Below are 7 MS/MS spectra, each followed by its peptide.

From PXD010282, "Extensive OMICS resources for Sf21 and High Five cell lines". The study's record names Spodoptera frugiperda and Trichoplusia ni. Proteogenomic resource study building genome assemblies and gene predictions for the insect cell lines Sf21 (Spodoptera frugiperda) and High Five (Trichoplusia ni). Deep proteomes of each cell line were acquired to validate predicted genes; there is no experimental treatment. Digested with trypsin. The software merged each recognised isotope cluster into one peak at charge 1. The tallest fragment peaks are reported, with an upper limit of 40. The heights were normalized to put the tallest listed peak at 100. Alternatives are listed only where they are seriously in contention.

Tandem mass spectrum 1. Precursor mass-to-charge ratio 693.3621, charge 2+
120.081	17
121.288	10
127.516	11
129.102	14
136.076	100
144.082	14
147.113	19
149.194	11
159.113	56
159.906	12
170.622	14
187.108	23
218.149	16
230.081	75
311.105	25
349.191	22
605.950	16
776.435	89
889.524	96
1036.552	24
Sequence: SVYM[Oxidation]ITNVLMAK - 99%
Peak assignments:
129.10 y1-H2O
136.08 imm. Y
147.11 y1
159.11 a2
187.11 b2
218.15 y2
311.11 internal-YM[Oxidation]
349.19 y3
776.44 y7
889.52 y8
1036.55 y9

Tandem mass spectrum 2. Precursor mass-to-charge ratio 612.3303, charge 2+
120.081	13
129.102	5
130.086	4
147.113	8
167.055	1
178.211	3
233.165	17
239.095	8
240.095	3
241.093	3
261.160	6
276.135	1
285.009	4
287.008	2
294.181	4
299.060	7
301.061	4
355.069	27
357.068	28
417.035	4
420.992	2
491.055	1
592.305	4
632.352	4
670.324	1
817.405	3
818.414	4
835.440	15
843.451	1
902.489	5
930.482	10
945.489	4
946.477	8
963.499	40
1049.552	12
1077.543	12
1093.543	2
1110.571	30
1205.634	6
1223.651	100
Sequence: LFQSRPNSFK - 99%
Peak assignments:
120.08 imm. F
129.10 y1-H2O
130.09 y1-NH3
147.11 y1
233.17 a2
261.16 b2
276.14 internal-FQ
294.18 y2
592.31 y5
632.35 b5
818.41 y7-NH3
835.44 y7
843.45 b7
902.49 a8
930.48 b8
945.49 y8-H2O
946.48 y8-NH3
963.50 y8
1049.55 a9
1077.54 b9
1093.54 y9-NH3
1110.57 y9
1223.65 p

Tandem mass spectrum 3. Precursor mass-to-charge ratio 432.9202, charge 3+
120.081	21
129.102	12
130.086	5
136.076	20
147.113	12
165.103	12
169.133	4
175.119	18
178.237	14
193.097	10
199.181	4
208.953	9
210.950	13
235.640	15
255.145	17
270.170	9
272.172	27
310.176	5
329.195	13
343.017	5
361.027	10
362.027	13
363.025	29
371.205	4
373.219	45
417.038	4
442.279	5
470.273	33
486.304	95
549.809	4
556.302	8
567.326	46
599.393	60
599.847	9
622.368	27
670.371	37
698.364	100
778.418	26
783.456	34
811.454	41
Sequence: VVRDPMLITPR - 99%
Peak assignments:
175.12 y1
235.64 b4++
255.15 y2-NH3
272.17 y2
371.21 internal-VRD
373.22 y3
442.28 a4
470.27 b4
486.30 y4
549.81 y9++
567.33 b5
599.39 y5
670.37 a6
698.36 b6
783.46 a7
811.45 b7

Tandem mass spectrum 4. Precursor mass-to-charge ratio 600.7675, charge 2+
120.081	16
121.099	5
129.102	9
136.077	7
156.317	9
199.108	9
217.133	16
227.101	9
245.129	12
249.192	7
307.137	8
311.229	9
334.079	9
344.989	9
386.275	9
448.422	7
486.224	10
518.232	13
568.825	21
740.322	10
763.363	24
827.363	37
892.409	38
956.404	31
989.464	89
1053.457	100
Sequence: FPESAM[Oxidation]IM[Oxidation]DK - 90%
Peak assignments:
120.08 imm. F
129.10 y1-H2O
199.11 internal-PE-CO
217.13 a2
227.10 internal-PE
245.13 b2
518.23 y9-H2O++
763.36 y7-CH4SO
827.36 y7
892.41 y8-CH4SO
956.40 y8
989.46 y9-CH4SO
1053.46 y9

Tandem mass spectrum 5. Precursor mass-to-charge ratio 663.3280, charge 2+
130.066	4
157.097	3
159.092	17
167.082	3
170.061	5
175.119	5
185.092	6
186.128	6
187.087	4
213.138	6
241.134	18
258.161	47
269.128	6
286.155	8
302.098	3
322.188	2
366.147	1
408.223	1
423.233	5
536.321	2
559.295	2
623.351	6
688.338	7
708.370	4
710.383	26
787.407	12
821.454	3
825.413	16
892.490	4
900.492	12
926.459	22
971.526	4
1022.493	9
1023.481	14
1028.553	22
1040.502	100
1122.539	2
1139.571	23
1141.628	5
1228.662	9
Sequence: WVNTDSSITFR - 99%
Peak assignments:
159.09 imm. W
175.12 y1
258.16 a2
286.16 b2
322.19 y2
423.23 y3
536.32 y4
623.35 y5
710.38 y6
825.41 y7
926.46 y8
1022.49 y9-H2O
1023.48 y9-NH3
1040.50 y9
1122.54 y10-NH3
1139.57 y10

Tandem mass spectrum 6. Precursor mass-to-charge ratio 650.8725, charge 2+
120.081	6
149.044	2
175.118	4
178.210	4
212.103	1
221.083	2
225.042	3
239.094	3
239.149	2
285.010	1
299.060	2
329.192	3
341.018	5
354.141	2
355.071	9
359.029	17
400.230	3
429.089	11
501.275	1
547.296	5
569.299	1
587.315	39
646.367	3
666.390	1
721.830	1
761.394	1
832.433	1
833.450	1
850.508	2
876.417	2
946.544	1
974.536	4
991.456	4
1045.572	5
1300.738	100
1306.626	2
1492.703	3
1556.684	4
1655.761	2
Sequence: VRAPLEALFER - 90%
Peak assignments:
120.08 imm. F
175.12 y1
239.15 b2-NH3
666.39 b6
850.51 b8
974.54 y8
1045.57 y9
1300.74 p

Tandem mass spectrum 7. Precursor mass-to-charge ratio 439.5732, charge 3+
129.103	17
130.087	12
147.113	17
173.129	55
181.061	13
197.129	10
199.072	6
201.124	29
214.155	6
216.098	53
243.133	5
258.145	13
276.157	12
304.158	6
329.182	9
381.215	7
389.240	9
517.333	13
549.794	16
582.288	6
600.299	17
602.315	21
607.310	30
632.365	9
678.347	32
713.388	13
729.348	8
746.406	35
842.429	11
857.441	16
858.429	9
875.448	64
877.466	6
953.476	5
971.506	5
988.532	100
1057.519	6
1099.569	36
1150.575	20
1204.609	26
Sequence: ISQLENDKIEK - 99%
Peak assignments:
129.10 y1-H2O
130.09 y1-NH3
147.11 y1
173.13 a2
201.12 b2
216.10 internal-SQ
243.13 internal-LE
258.15 y2-H2O
276.16 y2
329.18 b3
389.24 y3
517.33 y4
549.79 y9-H2O++
602.32 y10++
632.37 y5
746.41 y6
857.44 y7-H2O
858.43 y7-NH3
875.45 y7
971.51 y8-NH3
988.53 y8
1099.57 y9-NH3